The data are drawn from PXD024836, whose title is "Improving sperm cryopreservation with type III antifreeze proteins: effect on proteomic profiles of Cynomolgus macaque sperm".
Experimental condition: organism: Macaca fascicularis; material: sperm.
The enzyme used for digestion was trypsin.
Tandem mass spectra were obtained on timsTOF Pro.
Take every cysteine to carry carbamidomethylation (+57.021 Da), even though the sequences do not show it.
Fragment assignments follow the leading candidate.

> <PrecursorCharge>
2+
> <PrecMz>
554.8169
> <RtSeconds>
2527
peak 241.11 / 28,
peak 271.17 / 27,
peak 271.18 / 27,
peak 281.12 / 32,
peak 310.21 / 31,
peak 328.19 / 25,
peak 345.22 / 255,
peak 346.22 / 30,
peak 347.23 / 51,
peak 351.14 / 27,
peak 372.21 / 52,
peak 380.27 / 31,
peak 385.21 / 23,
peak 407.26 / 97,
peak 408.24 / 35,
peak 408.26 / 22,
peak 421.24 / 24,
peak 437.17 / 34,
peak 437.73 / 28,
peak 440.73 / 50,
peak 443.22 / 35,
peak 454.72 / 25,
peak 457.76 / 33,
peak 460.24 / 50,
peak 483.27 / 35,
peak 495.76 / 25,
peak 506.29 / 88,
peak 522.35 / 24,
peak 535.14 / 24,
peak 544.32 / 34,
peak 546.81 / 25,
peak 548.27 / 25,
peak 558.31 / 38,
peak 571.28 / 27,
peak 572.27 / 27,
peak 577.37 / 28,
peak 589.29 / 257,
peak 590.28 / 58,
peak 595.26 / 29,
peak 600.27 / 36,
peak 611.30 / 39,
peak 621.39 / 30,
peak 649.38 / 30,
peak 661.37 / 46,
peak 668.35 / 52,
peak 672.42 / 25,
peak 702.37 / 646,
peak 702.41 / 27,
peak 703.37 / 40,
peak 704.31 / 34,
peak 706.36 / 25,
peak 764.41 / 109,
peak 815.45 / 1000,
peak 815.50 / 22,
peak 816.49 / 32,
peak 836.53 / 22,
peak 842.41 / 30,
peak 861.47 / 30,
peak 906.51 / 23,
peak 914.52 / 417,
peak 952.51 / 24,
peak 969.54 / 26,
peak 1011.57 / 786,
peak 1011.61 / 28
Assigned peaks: 345.22 (y3 +GLR), 460.24 (y4 +D), 589.29 (y5 +E), 702.37 (y6 +L), 815.45 (y7 +L), 408.24 (y7^2), 914.52 (y8 +V), 457.76 (y8^2), 1011.57 (y9 +P), 506.29 (y9^2), 407.26 (b4), 649.38 (b6 +LE), 764.41 (b7 +D), 271.18 (y2-NH3), 328.19 (y3-NH3), 443.22 (y4-NH3), 571.28 (y5-H2O), 572.27 (y5-NH3), 621.39 (a6)
First choice: PPVLLEDGLR
Certainty: confident, 99%
Mods: none; Calculated mass: 1107.6288 Da; Bond coverage: 7 of 9; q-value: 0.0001; Neutral mass: 1107.619 Da; Specificity: one end was not made by the enzyme; Stretches of unproven order: G8-R10